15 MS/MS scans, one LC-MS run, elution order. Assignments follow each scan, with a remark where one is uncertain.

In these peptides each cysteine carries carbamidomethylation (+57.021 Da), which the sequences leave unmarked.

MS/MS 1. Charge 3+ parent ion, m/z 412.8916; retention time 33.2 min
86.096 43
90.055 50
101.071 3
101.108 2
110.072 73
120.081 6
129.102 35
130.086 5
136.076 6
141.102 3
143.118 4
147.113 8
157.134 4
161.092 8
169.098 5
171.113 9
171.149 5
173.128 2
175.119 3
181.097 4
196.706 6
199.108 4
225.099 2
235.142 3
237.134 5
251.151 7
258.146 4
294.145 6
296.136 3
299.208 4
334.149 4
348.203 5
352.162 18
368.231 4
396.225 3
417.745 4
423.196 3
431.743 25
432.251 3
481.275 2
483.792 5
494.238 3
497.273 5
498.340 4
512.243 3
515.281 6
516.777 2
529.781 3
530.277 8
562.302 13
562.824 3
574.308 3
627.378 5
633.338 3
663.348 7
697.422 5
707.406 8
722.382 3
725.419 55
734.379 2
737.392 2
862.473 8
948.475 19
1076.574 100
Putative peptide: not identified

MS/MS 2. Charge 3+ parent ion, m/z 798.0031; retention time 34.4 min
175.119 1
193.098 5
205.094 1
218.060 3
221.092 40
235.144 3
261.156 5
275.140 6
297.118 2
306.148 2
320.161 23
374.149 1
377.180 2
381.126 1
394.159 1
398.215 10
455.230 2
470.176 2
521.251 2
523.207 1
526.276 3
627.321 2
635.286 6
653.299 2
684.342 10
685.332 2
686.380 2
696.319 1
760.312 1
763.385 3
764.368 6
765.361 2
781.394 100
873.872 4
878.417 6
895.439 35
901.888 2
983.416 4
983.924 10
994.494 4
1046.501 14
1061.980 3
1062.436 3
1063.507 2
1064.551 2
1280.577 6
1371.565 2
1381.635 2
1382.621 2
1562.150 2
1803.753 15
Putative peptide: no confident match

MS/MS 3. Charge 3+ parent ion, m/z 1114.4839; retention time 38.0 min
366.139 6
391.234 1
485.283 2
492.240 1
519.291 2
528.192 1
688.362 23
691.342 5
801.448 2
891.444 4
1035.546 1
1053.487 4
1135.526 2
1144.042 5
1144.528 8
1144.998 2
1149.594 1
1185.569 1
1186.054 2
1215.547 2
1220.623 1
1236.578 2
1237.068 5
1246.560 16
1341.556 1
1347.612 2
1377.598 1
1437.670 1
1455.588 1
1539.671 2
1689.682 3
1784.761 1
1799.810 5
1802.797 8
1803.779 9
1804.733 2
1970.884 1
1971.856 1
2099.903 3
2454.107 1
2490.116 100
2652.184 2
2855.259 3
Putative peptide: unknown

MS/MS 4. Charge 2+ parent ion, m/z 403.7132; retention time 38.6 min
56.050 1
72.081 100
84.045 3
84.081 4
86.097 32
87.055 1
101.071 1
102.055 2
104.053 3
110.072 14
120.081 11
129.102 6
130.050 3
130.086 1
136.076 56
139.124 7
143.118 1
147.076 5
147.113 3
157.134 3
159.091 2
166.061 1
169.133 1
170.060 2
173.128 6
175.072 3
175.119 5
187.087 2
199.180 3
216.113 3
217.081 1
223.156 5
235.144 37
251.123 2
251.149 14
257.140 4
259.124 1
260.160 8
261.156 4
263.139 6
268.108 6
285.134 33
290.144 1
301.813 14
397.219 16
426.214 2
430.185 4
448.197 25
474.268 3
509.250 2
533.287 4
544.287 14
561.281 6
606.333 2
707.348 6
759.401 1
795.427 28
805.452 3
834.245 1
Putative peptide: unassigned

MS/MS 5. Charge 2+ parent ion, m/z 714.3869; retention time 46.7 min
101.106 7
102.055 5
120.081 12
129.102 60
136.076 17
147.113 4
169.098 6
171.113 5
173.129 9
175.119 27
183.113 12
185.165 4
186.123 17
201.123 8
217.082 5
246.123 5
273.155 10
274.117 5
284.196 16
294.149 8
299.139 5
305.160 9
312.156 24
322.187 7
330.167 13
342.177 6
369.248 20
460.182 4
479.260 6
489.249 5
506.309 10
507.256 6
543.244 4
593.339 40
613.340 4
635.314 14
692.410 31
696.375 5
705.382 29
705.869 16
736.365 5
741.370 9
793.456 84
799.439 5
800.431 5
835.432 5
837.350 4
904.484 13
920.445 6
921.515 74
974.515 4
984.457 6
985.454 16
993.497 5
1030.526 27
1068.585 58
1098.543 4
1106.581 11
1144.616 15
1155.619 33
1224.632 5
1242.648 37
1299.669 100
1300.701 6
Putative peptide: not identified

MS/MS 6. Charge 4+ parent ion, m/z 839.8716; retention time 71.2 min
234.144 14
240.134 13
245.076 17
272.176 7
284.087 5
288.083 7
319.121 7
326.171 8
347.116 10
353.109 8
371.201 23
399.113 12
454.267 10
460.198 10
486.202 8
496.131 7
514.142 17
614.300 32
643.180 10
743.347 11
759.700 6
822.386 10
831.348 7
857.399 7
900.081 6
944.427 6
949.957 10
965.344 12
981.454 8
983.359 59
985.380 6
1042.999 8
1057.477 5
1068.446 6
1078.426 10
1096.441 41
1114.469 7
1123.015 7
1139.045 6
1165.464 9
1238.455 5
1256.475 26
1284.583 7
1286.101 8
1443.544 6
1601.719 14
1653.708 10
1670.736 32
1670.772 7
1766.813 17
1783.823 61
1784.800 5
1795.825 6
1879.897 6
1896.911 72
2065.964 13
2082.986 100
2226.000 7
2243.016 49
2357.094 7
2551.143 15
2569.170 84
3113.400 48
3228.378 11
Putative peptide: none found

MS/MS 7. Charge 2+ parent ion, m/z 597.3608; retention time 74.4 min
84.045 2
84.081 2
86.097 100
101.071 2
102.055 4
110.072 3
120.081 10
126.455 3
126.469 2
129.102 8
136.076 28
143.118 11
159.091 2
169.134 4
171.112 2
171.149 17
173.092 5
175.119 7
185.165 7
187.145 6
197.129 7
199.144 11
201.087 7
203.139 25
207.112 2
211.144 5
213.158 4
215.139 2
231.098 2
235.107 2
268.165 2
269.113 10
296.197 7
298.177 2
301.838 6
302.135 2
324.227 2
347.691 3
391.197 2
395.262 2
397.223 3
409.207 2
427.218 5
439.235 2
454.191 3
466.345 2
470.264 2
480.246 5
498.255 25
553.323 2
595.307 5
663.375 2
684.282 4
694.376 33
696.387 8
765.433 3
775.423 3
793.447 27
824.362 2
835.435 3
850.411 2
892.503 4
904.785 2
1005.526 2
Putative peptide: no confident match

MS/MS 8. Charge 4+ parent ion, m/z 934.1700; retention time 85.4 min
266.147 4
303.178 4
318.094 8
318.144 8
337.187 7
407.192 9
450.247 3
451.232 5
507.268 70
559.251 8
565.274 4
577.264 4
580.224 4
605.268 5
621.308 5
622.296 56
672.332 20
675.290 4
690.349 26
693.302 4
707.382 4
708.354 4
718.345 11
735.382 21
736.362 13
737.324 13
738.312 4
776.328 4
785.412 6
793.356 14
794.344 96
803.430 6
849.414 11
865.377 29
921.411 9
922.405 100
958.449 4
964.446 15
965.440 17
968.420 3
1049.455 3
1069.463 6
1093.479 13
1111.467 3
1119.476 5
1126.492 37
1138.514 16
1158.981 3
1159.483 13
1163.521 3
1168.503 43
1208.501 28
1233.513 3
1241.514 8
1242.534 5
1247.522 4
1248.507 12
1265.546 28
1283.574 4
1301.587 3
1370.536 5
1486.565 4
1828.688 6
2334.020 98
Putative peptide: STFASTIISDDYVPPAANNGLNDEDGFGAGDNGFQR via the M+1 peak
Probability correct: 90%
Assigned peaks: 303.178 (y2) | 318.144 (b3-H2O) | 407.192 (b4) | 450.247 (y3) | 507.268 (y4) | 577.264 (b6-H2O) | 621.308 (y5) | 690.349 (b7-H2O) | 708.354 (b7) | 776.328 (y7-NH3) | 793.356 (y7) | 803.430 (b8-H2O) | 921.411 (y9) | 1138.514 (b11) | 1283.574 (b12-H2O) | 1301.587 (b12)

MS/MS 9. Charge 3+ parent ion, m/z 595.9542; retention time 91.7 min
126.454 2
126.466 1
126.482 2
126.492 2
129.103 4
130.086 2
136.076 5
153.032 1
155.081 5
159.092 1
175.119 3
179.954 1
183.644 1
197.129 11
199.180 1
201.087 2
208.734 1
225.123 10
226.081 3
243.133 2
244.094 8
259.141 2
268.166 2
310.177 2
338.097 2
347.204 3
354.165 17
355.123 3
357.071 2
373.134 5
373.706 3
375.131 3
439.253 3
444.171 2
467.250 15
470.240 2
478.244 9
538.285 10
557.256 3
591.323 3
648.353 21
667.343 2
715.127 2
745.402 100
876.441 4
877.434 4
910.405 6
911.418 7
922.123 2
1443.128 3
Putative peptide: unassigned

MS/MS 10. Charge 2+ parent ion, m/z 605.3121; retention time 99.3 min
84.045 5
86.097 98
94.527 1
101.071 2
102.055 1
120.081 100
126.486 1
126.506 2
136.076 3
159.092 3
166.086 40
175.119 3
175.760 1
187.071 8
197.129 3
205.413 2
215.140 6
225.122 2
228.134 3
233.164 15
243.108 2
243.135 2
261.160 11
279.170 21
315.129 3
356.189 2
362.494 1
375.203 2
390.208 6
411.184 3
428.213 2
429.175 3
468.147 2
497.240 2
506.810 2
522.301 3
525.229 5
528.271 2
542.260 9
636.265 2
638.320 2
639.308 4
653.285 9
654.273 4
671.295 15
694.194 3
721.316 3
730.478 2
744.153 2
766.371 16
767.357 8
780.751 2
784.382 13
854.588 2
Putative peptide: unidentified

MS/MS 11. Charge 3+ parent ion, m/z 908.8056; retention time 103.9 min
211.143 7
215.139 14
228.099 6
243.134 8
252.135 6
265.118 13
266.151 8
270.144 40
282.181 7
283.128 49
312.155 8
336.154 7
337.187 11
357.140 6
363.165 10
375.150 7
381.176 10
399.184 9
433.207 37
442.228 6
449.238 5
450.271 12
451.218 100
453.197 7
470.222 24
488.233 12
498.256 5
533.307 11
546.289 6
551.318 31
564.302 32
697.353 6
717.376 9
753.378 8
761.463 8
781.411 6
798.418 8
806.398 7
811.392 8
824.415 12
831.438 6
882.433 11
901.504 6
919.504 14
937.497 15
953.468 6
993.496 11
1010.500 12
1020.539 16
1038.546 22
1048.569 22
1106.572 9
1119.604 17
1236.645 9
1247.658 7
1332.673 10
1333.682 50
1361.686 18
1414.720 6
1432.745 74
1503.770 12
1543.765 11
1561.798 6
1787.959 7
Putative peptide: unidentified

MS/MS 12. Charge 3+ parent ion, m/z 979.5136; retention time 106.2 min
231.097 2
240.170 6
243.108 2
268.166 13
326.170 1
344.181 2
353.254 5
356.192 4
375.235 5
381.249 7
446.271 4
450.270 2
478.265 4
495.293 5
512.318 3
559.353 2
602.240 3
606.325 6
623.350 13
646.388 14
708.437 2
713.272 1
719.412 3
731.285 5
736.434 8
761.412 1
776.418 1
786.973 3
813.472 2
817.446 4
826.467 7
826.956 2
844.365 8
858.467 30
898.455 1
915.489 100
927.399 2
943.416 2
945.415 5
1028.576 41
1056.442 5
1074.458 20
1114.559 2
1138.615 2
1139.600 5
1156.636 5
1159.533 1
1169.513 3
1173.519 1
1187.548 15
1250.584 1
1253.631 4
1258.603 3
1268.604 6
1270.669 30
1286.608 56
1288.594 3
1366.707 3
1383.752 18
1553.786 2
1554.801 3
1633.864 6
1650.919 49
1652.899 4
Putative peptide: not identified

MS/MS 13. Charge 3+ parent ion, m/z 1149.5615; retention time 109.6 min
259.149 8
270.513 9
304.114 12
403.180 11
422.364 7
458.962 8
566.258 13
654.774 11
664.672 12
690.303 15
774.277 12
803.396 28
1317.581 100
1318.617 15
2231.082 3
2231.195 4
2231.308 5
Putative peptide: not identified

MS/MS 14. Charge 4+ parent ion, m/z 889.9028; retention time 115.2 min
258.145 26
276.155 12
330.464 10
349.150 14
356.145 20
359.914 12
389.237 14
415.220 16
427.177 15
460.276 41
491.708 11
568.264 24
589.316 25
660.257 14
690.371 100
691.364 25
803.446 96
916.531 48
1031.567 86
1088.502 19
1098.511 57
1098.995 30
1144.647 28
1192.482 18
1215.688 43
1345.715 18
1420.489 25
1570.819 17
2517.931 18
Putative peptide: unidentified

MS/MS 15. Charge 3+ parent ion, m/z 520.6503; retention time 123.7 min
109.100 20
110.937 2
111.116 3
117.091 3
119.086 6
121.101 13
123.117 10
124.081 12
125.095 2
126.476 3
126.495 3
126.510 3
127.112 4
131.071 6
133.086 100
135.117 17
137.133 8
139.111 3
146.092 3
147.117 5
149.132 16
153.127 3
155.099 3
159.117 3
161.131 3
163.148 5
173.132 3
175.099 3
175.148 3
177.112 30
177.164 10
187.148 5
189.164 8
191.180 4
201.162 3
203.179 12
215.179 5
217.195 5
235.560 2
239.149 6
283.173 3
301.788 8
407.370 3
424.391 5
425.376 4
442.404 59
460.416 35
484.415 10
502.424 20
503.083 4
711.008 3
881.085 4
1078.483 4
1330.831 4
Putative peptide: unassigned

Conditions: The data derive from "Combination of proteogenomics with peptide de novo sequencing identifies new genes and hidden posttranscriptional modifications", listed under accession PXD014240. The sample under study is from Sordaria macrospora. Experimental condition: strain: R19027 (wild type); genotype: wild type; genome: PRJNA391581; material: mycelium; time: 7 days; medium: BMM liquid medium; method: trypsin digestion, pH 8. Enzymatic digestion was performed using trypsin.